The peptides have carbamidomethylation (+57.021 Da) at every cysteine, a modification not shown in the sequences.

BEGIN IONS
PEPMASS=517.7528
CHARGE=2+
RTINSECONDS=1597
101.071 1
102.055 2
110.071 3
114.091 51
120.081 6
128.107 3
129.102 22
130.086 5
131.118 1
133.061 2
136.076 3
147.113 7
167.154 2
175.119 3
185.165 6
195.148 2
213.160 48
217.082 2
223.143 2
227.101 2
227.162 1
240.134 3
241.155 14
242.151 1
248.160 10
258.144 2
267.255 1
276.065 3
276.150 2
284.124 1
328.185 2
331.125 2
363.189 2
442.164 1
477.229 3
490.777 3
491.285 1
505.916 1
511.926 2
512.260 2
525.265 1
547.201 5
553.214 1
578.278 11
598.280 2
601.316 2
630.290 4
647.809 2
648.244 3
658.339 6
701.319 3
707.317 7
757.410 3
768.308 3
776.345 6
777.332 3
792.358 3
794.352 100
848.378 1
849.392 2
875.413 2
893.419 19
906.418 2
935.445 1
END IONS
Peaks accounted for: y7 = 794.352, a1 = 114.091, a2 = 213.160, y1-H2O = 129.102, y8 = 893.419, b2 = 241.155, y5 = 578.278, y2 = 248.160, y1 = 147.113, y6 = 707.317, y7-H2O = 776.345, y1-NH3 = 130.086, y4 = 477.229, y7-NH3 = 777.332, y3 = 363.189, TND internal = 331.125, SE internal = 217.082, y8-H2O = 875.413, imm(E) = 102.055, b2-H2O = 223.143, b3 = 328.185
Candidate: (ac)-VVSETNDTK [0.99]
Calculated mass: 1033.4928 Da
Cleavages seen: 8 of 8
Measured neutral mass: 1033.491 Da
Residues the ladder does not order: none

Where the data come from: The sample was prepared from Homo sapiens. The digesting enzyme was trypsin. The technique used to fragment the peptides was HCD.